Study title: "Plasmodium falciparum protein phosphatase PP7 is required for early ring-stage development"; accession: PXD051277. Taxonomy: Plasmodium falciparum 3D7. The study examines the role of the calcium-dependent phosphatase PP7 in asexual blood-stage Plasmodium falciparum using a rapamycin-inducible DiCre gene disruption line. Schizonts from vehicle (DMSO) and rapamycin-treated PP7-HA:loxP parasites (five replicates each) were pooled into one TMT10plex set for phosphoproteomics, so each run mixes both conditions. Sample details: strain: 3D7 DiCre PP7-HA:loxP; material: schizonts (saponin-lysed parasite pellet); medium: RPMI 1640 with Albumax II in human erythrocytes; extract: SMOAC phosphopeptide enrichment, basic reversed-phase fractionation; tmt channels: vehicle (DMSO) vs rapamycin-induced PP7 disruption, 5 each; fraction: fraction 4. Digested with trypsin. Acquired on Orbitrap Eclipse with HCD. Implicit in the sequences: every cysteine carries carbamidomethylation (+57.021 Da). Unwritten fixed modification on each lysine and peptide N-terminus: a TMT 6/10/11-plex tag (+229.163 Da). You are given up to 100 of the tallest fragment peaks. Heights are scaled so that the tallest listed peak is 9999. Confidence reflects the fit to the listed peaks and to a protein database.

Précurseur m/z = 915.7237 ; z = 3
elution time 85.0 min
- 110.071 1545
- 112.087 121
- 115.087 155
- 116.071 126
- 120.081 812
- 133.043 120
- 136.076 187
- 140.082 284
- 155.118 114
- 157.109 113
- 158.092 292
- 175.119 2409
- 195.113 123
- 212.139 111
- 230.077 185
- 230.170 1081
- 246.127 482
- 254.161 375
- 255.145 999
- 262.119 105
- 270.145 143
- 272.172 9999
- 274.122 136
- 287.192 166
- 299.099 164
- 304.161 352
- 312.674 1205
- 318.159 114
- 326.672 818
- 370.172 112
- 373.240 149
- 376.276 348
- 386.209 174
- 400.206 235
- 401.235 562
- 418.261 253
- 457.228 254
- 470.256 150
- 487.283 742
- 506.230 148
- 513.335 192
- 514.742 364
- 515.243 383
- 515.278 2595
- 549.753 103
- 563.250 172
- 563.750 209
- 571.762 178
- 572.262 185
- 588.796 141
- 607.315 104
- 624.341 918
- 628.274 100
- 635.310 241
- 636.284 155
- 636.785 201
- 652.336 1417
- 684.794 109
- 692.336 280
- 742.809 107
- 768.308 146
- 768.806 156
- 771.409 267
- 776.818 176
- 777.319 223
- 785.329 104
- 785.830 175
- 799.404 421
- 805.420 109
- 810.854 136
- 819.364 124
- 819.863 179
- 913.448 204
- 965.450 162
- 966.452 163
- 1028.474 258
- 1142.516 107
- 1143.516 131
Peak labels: {"175.119": "y1", "272.172": "y2", "635.310": "y5", "318.159": "y5^2+", "692.336": "y6", "805.420": "y7", "965.450": "y8", "287.192": "b1", "401.235": "b2", "515.278": "b3", "652.336": "b4", "326.672": "b4^2+", "799.404": "b5", "400.206": "b5^2+", "913.448": "b6", "457.228": "b6^2+", "1028.474": "b7", "514.742": "b7^2+", "1142.516": "b8", "571.762": "b8^2+", "636.284": "b9^2+", "157.109": "y1-H2O", "158.092": "y1-NH3", "254.161": "y2-H2O", "255.145": "y2-NH3", "370.172": "y3-NH3", "506.230": "b7-NH3^2+", "563.250": "b8-NH3^2+", "684.794": "b10-NH3^2+", "785.329": "b12-H3PO4^2+", "373.240": "a2", "487.283": "a3", "624.341": "a4", "771.409": "a5", "230.077": "int ND", "246.127": "int IC-CO", "262.119": "int FN", "274.122": "int IC", "110.071": "immonium H", "112.087": "immonium R-NH3", "120.081": "immonium F", "133.043": "immonium C(cam)", "230.170": "intact tag", "515.243": "b7^2+ isotope", "563.750": "b8-NH3^2+ isotope", "572.262": "b8^2+ isotope", "636.785": "b9^2+ isotope", "785.830": "b12-H3PO4^2+ isotope", "966.452": "y8 isotope", "1143.516": "b8 isotope"}
Leading candidate: GNNHFNDNENDS[Phospho]ICIGTFDPR
How sure: 0.99
Modifications: phosphorylation on S12 | Chemical formula: C108[13C]4H167N33[15N]O43PS | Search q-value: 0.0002 | Observed mass: 2744.149 Da | Residues whose order the peaks leave open: N10-I13, T17-D19